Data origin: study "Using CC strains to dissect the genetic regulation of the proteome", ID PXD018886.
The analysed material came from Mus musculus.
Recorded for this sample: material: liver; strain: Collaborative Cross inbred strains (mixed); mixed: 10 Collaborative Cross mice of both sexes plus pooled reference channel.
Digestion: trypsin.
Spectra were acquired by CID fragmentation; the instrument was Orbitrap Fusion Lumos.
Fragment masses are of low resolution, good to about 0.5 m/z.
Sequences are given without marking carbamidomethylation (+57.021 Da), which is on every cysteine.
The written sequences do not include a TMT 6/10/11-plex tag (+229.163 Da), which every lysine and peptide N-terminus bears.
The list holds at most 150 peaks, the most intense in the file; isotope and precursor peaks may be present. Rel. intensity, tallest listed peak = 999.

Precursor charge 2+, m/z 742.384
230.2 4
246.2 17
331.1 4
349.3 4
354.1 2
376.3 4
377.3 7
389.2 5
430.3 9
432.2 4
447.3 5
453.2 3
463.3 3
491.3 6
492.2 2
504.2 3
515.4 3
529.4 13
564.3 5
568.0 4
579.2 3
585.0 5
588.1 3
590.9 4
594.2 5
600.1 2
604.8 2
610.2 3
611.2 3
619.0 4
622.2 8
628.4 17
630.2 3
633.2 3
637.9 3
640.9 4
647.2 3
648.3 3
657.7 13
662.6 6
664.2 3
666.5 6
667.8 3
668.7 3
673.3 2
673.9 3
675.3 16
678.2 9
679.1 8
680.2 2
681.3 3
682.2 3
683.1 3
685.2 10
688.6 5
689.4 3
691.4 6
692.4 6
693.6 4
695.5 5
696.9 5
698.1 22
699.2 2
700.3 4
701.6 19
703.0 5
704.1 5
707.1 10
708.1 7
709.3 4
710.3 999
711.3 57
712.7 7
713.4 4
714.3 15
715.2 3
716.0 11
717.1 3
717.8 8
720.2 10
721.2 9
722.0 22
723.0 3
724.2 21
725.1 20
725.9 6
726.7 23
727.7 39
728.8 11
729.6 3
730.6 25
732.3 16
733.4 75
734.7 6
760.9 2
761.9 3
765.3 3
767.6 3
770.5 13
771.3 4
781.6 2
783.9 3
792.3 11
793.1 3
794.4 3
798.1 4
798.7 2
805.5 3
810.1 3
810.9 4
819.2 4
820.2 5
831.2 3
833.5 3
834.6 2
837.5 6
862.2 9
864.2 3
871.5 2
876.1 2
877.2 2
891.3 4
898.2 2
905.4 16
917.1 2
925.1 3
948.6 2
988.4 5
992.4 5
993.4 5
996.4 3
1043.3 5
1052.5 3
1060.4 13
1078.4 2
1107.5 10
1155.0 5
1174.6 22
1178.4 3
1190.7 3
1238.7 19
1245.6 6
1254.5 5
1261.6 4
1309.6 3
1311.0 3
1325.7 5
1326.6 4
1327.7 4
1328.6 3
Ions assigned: precursor-H2O++ at 733.4
Candidate: FNMGLLM(+15.99)GEAR
Confidence: high
Elemental formula: C61[13C]4H107N16[15N]O18S2 | Calculated monoisotopic mass: 1482.7526 Da | Explained intensity: 4% | Protein's organism: Mus musculus | Measured neutral mass: 1482.753 Da | Stretches of unproven order: F1-R11